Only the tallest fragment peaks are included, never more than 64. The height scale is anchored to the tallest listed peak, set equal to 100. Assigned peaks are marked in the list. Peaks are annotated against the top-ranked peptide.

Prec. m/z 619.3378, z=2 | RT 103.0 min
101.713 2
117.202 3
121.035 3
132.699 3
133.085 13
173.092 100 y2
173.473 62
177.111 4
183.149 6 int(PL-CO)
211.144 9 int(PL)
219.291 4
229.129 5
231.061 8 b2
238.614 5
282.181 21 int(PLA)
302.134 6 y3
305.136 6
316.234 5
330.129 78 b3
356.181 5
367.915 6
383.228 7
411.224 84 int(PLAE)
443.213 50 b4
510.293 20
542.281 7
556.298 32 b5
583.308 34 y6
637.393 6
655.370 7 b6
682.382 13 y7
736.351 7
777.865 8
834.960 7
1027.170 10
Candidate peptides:
1) DDVLLVPLAEPG, 0.99
Modified residues: none; Formula: C56H92N12O19; Calculated mass: 1236.6602 Da; Explained intensity: 69%; Bonds covered: 7 of 11; Protein: Low-density lipoprotein receptor-related protein 10 (LRP10, Q7Z4F1); Position in protein: 689-700; Species: Homo sapiens; Order not fixed by the main ion series: P7-A9, P11-G12

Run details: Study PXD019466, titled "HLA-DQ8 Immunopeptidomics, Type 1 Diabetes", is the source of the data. Derived from Homo sapiens. Sample details: material: B lymphoblastoid cells (EBV-transformed), HLA-DQ8 immunopurified peptides; extract: anti-HLA-DQ immunoaffinity, acid elution. A protease was not used on the sample before the peptides were measured. Instrument: Orbitrap Fusion.